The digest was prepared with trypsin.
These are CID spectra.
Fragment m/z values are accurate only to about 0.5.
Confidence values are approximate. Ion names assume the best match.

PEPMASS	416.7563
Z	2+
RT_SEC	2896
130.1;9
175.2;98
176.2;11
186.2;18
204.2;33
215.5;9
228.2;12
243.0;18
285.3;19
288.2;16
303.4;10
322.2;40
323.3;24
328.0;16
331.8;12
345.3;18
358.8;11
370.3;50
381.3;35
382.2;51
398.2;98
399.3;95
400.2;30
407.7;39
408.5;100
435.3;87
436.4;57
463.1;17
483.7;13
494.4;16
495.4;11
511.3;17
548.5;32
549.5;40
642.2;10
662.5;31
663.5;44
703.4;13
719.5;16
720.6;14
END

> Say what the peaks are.
175.2 [y1 +R], 322.2 [y2 +F], 435.3 [y3 +I], 548.5 [y4 +L], 662.5 [y5 +N], 331.8 [y5^2+], 719.5 [y6 +G], 285.3 [b3 +LGN], 398.2 [b4 +L], 511.3 [b5 +I], 494.4 [b5-17], 407.7 [prec-18^2+]

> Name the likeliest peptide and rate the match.
LGNLIFR
Probability: 0.99

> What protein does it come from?
Succinyl-CoA:3-ketoacid-coenzyme A transferase (A0A8W8MR00), residues 220 to 226; it is shared, with other genes numbering 2.

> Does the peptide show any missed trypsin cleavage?
None.

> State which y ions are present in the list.
y1, y2, y3, y4, y5 and y6.